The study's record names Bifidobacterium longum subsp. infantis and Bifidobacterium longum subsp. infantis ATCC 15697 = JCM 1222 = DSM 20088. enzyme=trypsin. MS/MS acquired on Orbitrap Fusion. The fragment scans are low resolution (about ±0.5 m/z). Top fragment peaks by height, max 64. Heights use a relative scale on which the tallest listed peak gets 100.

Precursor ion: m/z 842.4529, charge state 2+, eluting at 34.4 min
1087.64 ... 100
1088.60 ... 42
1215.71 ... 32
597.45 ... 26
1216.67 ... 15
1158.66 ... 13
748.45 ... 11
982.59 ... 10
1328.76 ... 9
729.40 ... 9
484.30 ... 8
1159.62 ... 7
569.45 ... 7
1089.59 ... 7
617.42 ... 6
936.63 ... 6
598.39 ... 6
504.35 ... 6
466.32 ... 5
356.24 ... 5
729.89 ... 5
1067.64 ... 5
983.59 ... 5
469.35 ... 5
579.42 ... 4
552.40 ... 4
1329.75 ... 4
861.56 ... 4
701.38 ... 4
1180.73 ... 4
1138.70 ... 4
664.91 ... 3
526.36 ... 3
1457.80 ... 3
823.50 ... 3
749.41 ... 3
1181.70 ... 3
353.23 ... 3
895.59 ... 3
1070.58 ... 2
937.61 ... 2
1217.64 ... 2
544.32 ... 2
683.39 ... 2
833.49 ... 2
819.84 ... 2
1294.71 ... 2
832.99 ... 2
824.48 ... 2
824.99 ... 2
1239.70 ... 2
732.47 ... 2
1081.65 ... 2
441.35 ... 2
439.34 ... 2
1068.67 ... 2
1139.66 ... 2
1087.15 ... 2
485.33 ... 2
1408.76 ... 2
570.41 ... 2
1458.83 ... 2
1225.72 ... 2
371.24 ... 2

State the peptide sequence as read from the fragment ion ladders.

The neutral mass is 1682.891 Da for the 2+ precursor at m/z 842.4529.

y ladder, read from the C-terminal end, beginning with water plus a proton (19.018):
y(n) 504.35: +485.33 = an unresolved gap
y(n) 617.42: +113.07 = L/I
y(n) 748.45: +131.03 = M
y(n) 861.56: +113.11 = L/I
y(n) 1087.64: +226.08 = tentatively E + P, or L/I + L/I, order unknown
y(n) 1158.66: +71.02 = A
y(n) 1215.71: +57.05 = G
y(n) 1328.76: +113.05 = L/I
y(n) 1457.80: +129.04 = E
From the end of the y ladder to the whole peptide (MH+): 226.10 = tentatively E + P, or L/I + L/I, order unknown

b fragments, read from the N-terminus, starting with one proton (1.007):
b(n) 356.24: +355.23 = an unresolved gap
b(n) 469.35: +113.11 = L/I
b(n) 526.36: +57.01 = G
b(n) 597.45: +71.09 = A
b(n) 823.50: +226.05 = tentatively E + P, or L/I + L/I, order unknown
b(n) 936.63: +113.13 = L/I
b(n) 1067.64: +131.01 = M
b(n) 1180.73: +113.09 = L/I
b(n) 1294.71: +113.98 = N
Delta mass, final b ion to full peptide (MH+ minus water): 371.18 = an unresolved gap

Together the steps give {226.10}ELGA{226.05}LMLN{371.18}, with each open stretch written as its mass. L stands for leucine or isoleucine, which have the same mass.

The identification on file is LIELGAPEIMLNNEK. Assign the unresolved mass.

226.10: LI, 226.168 by calculation
226.05: PE, 226.095 by calculation
371.18: NEK, 371.180 by calculation
Its calculated mass is 1682.891 Da, and the precursor gives 1682.891.

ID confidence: near certain, 99%
Ions assigned: [(356.24, "b3"), (469.35, "b4"), (504.35, "y4"), (526.36, "b5"), (544.32, "y9^2"), (569.45, "a6"), (579.42, "b6-H2O"), (597.45, "b6"), (598.39, "b6+i"), (617.42, "y5"), (664.91, "y12^2"), (729.40, "y13^2"), (748.45, "y6"), (749.41, "y6+i"), (823.50, "b8"), (833.49, "precursor-H2O^2"), (861.56, "y7"), (936.63, "b9"), (937.61, "b9+i"), (1067.64, "b10"), (1068.67, "b10+i"), (1070.58, "y9-NH3"), (1087.64, "y9"), (1088.60, "y9+i"), (1158.66, "y10"), (1159.62, "y10+i"), (1180.73, "b11"), (1181.70, "b11+i"), (1215.71, "y11"), (1216.67, "y11+i"), (1294.71, "b12"), (1328.76, "y12"), (1329.75, "y12+i"), (1457.80, "y13"), (1458.83, "y13+i")]